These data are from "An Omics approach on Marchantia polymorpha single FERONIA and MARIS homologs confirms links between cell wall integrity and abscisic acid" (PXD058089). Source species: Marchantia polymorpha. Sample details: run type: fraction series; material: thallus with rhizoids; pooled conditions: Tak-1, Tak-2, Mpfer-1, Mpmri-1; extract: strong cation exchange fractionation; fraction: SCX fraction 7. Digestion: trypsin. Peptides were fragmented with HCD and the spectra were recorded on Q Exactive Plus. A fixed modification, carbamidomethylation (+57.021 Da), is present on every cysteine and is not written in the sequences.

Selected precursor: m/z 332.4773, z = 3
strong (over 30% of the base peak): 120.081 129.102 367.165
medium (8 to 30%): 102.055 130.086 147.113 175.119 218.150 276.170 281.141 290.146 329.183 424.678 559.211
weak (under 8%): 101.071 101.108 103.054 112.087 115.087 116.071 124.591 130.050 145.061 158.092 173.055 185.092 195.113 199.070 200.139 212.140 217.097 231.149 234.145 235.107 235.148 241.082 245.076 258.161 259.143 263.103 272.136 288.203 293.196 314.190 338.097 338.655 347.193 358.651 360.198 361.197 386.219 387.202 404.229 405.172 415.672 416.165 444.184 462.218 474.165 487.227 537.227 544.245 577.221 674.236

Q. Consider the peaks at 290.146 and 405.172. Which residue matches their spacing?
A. The two peaks differ by 115.026; this matches aspartate (D), residue mass 115.027.

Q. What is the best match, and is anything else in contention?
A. FDGDRDDR, 99%

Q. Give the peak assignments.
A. 112.087 R-17 immonium | 120.081 F immonium | 145.061 internal DG-28 | 158.092 y1-17 | 173.055 internal DG | 175.119 y1 | 235.107 a2 | 263.103 b2 | 272.136 y2-18 | 281.141 y4^2 | 290.146 y2 | 338.655 y5^2 | 358.651 y6-17^2 | 367.165 y6^2 | 405.172 y3 | 415.672 y7-18^2 | 416.165 y7-17^2 | 424.678 y7^2 | 444.184 internal DGDR | 544.245 y4-17

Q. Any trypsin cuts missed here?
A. 1: after R5.

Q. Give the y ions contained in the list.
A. y1, y2, y3, y4, y5, y6 and y7.

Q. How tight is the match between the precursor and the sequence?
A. Using the theoretical m/z of 332.4774, one obtains an error of -0.4 ppm.